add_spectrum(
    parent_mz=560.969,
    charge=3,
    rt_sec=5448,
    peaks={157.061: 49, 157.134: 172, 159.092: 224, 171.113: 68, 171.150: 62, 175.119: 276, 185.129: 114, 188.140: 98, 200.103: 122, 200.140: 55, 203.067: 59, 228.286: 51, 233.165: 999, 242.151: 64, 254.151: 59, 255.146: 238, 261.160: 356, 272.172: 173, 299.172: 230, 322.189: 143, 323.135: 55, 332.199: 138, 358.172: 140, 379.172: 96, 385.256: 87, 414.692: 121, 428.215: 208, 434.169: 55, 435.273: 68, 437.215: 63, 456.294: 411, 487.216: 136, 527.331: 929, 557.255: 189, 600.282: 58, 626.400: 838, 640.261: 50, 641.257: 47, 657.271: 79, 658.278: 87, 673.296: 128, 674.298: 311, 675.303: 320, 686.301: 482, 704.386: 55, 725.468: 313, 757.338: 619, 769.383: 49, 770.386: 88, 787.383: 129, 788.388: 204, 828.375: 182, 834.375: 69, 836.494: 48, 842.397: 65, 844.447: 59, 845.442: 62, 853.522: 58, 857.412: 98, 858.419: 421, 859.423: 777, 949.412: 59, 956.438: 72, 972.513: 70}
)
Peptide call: (cam)-IQEEEAAQVVAALPR
Certainty: fairly high
PTMs: carbamidomethylation on the N-terminus | Formula: C72H121N21O25 | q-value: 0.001 | From protein: Vitellogenin (A0A8R2M827) | Residues: 526-540 | Organism: Bombyx mori
Ions assigned: y1 (175.119) | y2 (272.172) | y3 (385.256) | y4 (456.294) | y5 (527.331) | y6 (626.400) | y7 (725.468) | y8 (853.522) | b1 (171.113) | b2 (299.172) | b3 (428.215) | b4 (557.255) | b5 (686.301) | b6 (757.338) | b7 (828.375) | b8 (956.438) | y2-NH3 (255.146) | y8-NH3 (836.494) | int(AL-CO) (157.134) | int(AL) (185.129) | int(AQ) (200.103) | int(VAA) (242.151)

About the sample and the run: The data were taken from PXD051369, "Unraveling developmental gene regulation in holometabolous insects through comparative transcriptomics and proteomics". Sample origin: Bombyx mori. Experimental condition: material: whole animal; time: egg, freshly laid (white); stage: egg. Digest: trypsin. How were the spectra acquired? On Orbitrap Exploris 480, using HCD.